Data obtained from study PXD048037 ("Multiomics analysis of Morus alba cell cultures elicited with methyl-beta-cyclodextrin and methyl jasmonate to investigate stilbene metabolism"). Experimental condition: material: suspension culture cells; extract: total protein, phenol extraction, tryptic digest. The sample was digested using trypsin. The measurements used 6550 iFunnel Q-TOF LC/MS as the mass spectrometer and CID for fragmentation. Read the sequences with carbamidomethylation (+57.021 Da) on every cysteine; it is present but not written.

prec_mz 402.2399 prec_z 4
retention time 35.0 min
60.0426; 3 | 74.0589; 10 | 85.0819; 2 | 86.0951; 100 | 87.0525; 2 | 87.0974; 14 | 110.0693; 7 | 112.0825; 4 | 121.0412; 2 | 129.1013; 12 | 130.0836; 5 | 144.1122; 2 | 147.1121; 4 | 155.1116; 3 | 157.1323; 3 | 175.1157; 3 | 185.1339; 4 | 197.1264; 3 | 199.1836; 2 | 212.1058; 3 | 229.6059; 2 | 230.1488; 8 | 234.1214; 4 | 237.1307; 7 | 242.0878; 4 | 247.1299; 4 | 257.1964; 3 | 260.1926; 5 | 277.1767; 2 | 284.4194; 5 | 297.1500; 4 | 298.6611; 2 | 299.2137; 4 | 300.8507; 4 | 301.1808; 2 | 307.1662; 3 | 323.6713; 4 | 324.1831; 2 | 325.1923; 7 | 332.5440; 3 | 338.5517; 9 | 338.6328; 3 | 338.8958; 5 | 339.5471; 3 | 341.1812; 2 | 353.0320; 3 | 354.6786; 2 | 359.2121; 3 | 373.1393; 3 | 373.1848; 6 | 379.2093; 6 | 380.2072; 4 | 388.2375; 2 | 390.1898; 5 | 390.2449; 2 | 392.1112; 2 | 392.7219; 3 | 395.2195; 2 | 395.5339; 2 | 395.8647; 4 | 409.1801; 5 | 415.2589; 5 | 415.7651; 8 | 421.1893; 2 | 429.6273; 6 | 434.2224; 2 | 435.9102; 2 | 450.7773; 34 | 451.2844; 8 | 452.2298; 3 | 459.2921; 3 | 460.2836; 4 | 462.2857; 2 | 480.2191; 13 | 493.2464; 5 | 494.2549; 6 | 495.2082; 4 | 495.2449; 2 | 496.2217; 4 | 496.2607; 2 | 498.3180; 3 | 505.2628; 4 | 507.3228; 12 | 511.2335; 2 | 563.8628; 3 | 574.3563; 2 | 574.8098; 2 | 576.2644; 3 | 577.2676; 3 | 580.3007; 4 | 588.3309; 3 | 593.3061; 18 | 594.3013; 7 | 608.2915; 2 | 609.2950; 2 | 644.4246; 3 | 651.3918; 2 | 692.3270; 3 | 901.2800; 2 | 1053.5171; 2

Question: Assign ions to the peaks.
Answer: y1 (147.11), y1^2+ (74.06), y4 (459.29), y4^2+ (230.15), y5 (588.33), y7^2+ (415.26), y7^3+ (277.18), y8^2+ (450.78), y8^3+ (300.85), y9^2+ (507.32), y9^3+ (338.55), y10^2+ (563.86), b2 (237.13), b4 (409.18), b5 (480.22), b6 (593.31), b6^2+ (297.15), y1-H2O (129.10), y2-H2O (257.20), y9-H2O^2+ (498.32), b8-H2O^2+ (380.21), immonium L/I (86.10), immonium H (110.07), immonium L/I M+1 (87.10)

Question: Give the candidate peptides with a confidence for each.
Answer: HVDGALLALKEPSKK 0.99

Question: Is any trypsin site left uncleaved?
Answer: It contains 2, located after K10 and K14.